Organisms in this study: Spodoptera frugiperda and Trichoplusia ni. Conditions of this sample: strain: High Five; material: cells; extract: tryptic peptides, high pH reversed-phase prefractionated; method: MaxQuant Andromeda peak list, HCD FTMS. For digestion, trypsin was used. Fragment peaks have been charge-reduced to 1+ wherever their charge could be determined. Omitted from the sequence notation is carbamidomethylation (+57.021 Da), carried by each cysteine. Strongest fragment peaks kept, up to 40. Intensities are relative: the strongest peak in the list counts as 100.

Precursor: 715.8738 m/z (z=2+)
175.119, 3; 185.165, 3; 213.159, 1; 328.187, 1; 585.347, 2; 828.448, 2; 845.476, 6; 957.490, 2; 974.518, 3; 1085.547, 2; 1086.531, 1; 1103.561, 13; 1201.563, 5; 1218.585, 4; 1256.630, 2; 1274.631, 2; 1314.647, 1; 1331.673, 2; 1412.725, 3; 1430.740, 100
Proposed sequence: VLDEEGWASLRR (prob. 99%)
Mods: none; Formula: C62H99N19O20; Monoisotopic mass: 1429.7314 Da; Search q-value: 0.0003; Species: Trichoplusia ni; Measured neutral mass: 1429.733 Da; Stretches of unproven order: G6-R11
Peaks accounted for: 1430.74 = precursor; 1103.56 = y9; 845.48 = y7; 1201.56 = y10-NH3; 1218.59 = y10; 974.52 = y8; 175.12 = y1; 185.17 = a2; 828.45 = y7-NH3; 1256.63 = b11; 1331.67 = y11; 585.35 = y5-NH3; 1085.55 = y9-H2O; 957.49 = y8-NH3; 1086.53 = y9-NH3; 213.16 = b2; 1314.65 = y11-NH3; 328.19 = b3